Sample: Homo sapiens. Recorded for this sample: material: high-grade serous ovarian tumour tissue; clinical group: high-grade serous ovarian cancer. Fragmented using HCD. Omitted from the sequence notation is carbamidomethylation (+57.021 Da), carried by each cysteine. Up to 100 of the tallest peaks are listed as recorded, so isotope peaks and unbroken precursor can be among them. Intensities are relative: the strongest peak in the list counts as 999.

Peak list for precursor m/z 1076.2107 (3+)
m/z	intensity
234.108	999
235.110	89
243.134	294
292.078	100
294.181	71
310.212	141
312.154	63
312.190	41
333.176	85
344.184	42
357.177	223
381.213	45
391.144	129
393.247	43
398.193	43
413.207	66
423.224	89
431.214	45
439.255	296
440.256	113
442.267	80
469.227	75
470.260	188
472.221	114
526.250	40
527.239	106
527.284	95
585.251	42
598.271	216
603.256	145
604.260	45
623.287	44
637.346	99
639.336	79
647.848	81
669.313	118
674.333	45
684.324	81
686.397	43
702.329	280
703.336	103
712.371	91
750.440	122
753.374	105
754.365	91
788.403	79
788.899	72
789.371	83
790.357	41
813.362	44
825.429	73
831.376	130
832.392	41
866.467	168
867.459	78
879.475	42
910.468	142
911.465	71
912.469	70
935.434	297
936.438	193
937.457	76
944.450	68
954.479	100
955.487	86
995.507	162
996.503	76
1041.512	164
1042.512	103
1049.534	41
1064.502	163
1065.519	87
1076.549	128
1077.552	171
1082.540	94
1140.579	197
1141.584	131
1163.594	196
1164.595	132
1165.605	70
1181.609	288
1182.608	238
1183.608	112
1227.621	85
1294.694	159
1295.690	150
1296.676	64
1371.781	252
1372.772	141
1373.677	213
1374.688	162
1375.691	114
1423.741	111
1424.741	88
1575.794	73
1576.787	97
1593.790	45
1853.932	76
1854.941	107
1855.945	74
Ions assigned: {"234.108": "y(2) +SQ", "333.176": "y(3) +V", "935.434": "y(8)", "1373.677": "y(12)", "357.177": "b(4)", "470.260": "b(5) +L", "527.284": "b(6) +G", "753.374": "b(8) +PE", "866.467": "b(9) +L", "995.507": "b(10) +E", "1082.540": "b(11) +S", "1181.609": "b(12) +V", "1294.694": "b(13) +L", "1423.741": "b(14) +E", "1853.932": "b(18)", "1163.594": "b(12)-H2O", "1593.790": "b(16)-H2O", "442.267": "a(5)", "294.181": "internal PTL-H2O", "310.212": "internal PVI", "312.190": "internal PTL", "344.184": "internal TLE", "391.144": "internal CMV", "431.214": "internal LEST", "439.255": "internal LEPV", "469.227": "internal PELE", "472.221": "internal PTLC", "702.329": "internal PTLCMV", "235.110": "y(2) isotope", "440.256": "internal LEPV isotope", "703.336": "internal PTLCMV isotope", "936.438": "y(8) isotope", "996.503": "b(10) isotope", "1164.595": "b(12)-H2O isotope", "1165.605": "b(12)-H2O 2nd isotope", "1182.608": "b(12) isotope", "1183.608": "b(12) 2nd isotope", "1295.690": "b(13) isotope", "1374.688": "y(12) isotope", "1375.691": "y(12) 2nd isotope", "1424.741": "b(14) isotope", "1854.941": "b(18) isotope", "1855.945": "b(18) 2nd isotope"}
Putative IDs:
1. AGLDLGPELESVLESTLEPVIEPTLCMVSQ, probability 0.99
Mods: only the fixed ones | Molecular formula: C140H232N32O50S2 | Calculated monoisotopic mass: 3225.6036 Da | Mass error: +2.1 ppm | Explained intensity: 55% | Bonds covered: 14 of 29 | Taxon: Homo sapiens | Neutral mass: 3225.610 Da | Stretches of unproven order: A1-D4, P7-E8, S15-E18, P19-E22, P23-M27, S29-Q30